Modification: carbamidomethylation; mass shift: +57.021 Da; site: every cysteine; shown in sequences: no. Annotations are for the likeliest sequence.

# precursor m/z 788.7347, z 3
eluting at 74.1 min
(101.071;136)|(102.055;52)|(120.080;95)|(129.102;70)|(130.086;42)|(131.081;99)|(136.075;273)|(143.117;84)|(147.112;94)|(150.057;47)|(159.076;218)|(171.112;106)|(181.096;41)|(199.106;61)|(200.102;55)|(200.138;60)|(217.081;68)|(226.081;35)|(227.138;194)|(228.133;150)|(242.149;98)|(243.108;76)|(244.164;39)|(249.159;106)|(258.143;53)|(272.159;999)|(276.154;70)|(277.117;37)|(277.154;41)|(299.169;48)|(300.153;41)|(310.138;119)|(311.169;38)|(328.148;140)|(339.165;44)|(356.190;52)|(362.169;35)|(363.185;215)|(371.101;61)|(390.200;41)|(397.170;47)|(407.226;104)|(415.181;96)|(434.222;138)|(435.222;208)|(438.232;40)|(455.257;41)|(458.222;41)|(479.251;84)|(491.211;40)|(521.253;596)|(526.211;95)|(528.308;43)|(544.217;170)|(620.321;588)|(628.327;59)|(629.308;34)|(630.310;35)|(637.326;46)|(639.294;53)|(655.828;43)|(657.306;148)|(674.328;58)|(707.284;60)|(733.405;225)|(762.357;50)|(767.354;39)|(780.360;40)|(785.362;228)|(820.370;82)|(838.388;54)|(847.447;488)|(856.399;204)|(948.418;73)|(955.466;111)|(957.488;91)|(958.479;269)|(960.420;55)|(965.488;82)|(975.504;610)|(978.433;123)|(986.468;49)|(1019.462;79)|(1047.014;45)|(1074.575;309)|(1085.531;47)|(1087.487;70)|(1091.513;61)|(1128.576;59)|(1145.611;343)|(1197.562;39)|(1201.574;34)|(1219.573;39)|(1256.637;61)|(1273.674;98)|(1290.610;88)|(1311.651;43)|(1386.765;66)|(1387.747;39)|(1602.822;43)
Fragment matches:
y1 +K	147.112
y2 +E	276.154
y3 +S	363.185
y4 +A	434.222
y5 +S	521.253
y6 +V	620.321
y7 +I	733.405
y8 +N	847.447
y9 +Q	975.504
y10 +V	1074.575
y11 +A	1145.611
y12 +Q	1273.674
y15 +SEL	1602.822
y18 2+ +PTE	965.488
y19 2+ +Y	1047.014
b2 +SA	159.076
b3 +I	272.159
b4 +Y	435.222
b7 +PTE	762.357
b9 +SE	978.433
b10 +L	1091.513
b11 +Q	1219.573
b12 +A	1290.610
y1-H2O	129.102
y1-NH3	130.086
y2-H2O	258.143
y9-H2O	957.488
y9-NH3	958.479
y9-H2O 2+	479.251
y11-NH3	1128.576
y12-NH3	1256.637
y12-H2O 2+	628.327
b9-H2O	960.420
b11-H2O	1201.574
a2	131.081
a3	244.164
a4	407.226
AV-CO internal	143.117
AV internal	171.112
PT-H2O internal	181.096
PT internal	199.106
QA internal	200.102
VQ-CO internal	200.138
ES internal	217.081
VQ internal	228.133
LQ internal	242.149
QN internal	243.108
IY-CO internal	249.159
IY internal	277.154
QAV internal	299.169
PTE-H2O internal	310.138
PTE internal	328.148
QNI internal	356.190
YPT internal	362.169
PTES internal	415.181
VQNI internal	455.257
SELQ internal	458.222
YPTE internal	491.211
PTESEL internal	657.306
imm Q	101.071
imm E	102.055
imm Y	136.075
Sequence: SAIYPTESELQAVQNIVSASEK
Reliability: 99%
Modified residues: none
Calculated monoisotopic mass: 2363.1856 Da
Share of listed intensity explained: 78%
Bonds covered: 17 of 21
Precursor neutral mass: 2363.182 Da

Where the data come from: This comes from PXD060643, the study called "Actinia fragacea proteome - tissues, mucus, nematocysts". Source organism: Actinia fragacea. Conditions of this sample: extract: SDT buffer protein extract, trypsin digest. Proteolysis: trypsin. Acquired on Q Exactive HF with HCD.